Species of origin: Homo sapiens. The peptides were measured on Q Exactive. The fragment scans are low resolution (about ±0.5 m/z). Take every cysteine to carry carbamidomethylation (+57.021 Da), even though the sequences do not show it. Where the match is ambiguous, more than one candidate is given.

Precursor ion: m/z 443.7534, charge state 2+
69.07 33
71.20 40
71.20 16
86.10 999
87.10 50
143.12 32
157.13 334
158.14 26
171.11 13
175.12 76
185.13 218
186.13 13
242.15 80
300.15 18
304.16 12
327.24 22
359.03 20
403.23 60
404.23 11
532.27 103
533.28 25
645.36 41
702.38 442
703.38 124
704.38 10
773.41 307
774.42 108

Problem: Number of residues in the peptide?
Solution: 8 amino acid residues.

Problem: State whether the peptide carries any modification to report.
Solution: Yes, list acetylation on the N-terminus.

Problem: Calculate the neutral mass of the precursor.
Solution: From (m/z − 1.00728) × 2 we get 885.492 Da.

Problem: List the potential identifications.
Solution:
1. (+42.01)-AAGIQEKK - 0.99

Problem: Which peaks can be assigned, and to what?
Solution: 86.10 immonium L/I, 157.13 a2+, 185.13 b2+, 242.15 b3+, 327.24 a4+, 404.23 y3+, 532.27 y4+, 533.28 y4+ 13C, 645.36 y5+, 702.38 y6+, 703.38 y6+ 13C, 773.41 y7+, 774.42 y7+ 13C

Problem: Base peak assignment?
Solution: At m/z 86.10: immonium L/I, corresponding to the immonium ion of leucine or isoleucine.

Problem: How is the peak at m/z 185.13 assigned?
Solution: The peak at m/z 185.13 is assigned to b2+, which represents the first 2 residues (AA), charge 1+.